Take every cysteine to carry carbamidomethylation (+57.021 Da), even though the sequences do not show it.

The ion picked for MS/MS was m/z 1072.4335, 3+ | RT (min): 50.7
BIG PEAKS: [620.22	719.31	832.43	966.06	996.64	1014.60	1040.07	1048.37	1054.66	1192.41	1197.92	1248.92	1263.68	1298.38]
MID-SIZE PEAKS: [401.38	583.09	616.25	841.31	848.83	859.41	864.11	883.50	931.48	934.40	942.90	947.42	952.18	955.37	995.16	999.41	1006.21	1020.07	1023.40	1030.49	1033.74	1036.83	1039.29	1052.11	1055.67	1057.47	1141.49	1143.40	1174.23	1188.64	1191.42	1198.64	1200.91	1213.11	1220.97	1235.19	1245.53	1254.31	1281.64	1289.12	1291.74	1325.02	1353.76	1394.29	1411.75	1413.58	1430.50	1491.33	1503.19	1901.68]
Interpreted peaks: 620.22 = y5, 719.31 = y6, 832.43 = y7, 841.31 = y14++, 848.83 = y15-H3PO4++, 931.48 = y8, 934.40 = b9, 955.37 = y16++, 999.41 = b17++, 1020.07 = y17++, 1036.83 = b19-H3PO4++, 1040.07 = prec-H3PO4+++, 1141.49 = y19++, 1192.41 = b21++, 1197.92 = y20++, 1248.92 = b22++, 1263.68 = y21++, 1298.38 = b23++, 1413.58 = b25++
Plausible peptides:
1. EASETTAMLQDEDLS[Phospho]S[Phospho]EGDDVIVETSQR | fairly high, 85%
Mods: phosphorylation on S15 and phosphorylation on S16
Formula: C122H201N33O62P2S
Monoisotopic mass: 3214.2786 Da
Matched intensity: 46%
Cleavages seen: 12 of 27
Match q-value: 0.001
Species: Mus musculus
Neutral mass: 3214.279 Da

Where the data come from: Organism(s): Mus musculus. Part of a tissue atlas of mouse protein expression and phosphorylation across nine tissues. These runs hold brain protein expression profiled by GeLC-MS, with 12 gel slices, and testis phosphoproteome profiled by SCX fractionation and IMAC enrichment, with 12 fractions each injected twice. The sample: run type: fraction series; material: testis; extract: phosphopeptides, SCX-IMAC enrichment; fraction: 2. Proteolytic enzyme: trypsin. MS/MS on LTQ Orbitrap, fragmentation by CID. Expect fragment mass errors of up to 0.5 m/z.